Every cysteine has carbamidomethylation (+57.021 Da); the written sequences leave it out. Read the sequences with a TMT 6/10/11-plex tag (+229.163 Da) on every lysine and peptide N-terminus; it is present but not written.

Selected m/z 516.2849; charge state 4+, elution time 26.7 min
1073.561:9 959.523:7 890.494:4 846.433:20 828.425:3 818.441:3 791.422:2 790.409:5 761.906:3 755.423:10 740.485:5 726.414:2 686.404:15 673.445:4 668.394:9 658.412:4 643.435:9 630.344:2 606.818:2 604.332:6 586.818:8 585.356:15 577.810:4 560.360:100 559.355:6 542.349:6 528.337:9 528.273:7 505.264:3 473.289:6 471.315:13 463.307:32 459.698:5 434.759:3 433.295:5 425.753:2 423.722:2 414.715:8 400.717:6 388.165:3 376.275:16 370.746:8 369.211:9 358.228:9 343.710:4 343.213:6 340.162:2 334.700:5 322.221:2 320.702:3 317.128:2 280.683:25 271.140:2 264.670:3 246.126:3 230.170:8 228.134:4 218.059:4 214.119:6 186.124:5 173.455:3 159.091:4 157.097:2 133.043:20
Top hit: GALGGTCLNVGCIPSK
Certainty: very strong, 99%
Modifications: only the fixed ones
Share of listed intensity explained: 69%
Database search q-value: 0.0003
Residues whose order the peaks leave open: G1-A2, G11-C12
Peaks accounted for: imm(C(cam)) 133.043; internal VG 157.097; internal NV-CO 186.124; internal NV 214.119; internal GC 218.059; internal LN 228.134; whole tag 230.170; internal NVG 271.140; y3++ 280.683; internal VGC 317.128; b2 358.228; y1 376.275; internal CLN 388.165; y2 463.307; b3 471.315; b4 528.337; y3-H2O 542.349; y3 560.360; b5 585.356; a6 658.412; b6-H2O 668.394; y4 673.445; b6 686.404; a7 818.441; b7-H2O 828.425; b7 846.433; y6 890.494; b8 959.523; b9 1073.561

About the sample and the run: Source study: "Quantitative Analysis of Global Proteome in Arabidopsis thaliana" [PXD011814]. Sample: Arabidopsis thaliana. Digested with trypsin. Fragmentation was carried out by HCD, with Q Exactive as the instrument.